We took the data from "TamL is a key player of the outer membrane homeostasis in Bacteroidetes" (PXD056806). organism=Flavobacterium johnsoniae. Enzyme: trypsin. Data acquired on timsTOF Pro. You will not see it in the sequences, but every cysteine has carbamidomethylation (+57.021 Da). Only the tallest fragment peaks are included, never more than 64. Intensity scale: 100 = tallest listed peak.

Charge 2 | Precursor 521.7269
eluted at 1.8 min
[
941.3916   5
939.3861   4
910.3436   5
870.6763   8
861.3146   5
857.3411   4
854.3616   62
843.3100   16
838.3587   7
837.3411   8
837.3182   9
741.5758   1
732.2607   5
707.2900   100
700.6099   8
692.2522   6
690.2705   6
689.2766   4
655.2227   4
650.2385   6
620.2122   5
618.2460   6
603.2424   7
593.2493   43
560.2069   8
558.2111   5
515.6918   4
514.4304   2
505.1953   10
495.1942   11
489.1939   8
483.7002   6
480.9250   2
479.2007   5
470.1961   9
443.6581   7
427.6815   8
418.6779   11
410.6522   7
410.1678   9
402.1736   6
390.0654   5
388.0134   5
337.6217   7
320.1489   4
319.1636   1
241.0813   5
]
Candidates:
1. STFNNCGSR	90%
PTMs: only the fixed ones | Elemental formula: C40H63N15O16S | Theoretical neutral mass: 1041.4298 Da | Precursor error: +9.1 ppm | Protein match: Fibronectin type III domain-containing protein (SAMN05444388_103164, A0A1M5KPS6) | Organism: Flavobacterium johnsoniae | Measured neutral mass: 1041.439 Da
Assigned peaks:
418.6779  y7-H2O^2
427.6815  y7^2
479.2007  y4
593.2493  y5
689.2766  y6-H2O
690.2705  y6-NH3
707.2900  y6
837.3411  y7-NH3
854.3616  y7